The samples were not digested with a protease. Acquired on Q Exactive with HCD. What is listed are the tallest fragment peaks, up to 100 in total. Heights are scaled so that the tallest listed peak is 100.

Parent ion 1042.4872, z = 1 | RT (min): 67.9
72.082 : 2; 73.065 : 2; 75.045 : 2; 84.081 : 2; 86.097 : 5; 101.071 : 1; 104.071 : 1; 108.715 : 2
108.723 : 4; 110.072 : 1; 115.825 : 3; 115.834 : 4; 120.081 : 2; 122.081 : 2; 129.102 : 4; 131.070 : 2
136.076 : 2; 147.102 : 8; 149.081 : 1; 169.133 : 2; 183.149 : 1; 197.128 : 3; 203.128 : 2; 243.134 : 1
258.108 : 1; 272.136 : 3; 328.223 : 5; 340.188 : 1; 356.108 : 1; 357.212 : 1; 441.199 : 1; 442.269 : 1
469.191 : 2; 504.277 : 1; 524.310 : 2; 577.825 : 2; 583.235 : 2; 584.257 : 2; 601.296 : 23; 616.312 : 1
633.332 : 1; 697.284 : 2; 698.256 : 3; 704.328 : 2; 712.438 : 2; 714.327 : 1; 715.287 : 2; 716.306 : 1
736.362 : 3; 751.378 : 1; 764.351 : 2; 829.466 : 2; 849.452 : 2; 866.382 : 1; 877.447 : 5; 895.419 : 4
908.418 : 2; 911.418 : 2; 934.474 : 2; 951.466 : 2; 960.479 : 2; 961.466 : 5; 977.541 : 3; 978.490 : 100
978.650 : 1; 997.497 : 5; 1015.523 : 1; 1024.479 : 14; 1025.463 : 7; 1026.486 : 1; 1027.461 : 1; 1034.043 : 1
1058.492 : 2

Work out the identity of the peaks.
978.490 precursor-CH4SO; 601.296 b5; 1024.479 precursor-H2O; 1025.463 precursor-NH3; 877.447 b7; 86.097 L/I immonium; 272.136 b2; 736.362 a6; 849.452 a7; 764.351 b6; 136.076 Y immonium; 584.257 b5-NH3

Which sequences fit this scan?
RDLTDYLM[Oxidation]
Chance of being right: 0.95

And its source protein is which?
Actin, cytoplasmic 2 (ACTG1, P63261), residues 183 to 190; the same sequence is also encoded elsewhere (other genes: 6).

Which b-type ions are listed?
b2, b5, b6 and b7.

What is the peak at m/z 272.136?
The peak at m/z 272.136 comes from b2, that is, the first 2 residues (RD), charge 1+.

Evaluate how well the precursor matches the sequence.
Expected m/z 1042.4874; deviation -0.2 ppm.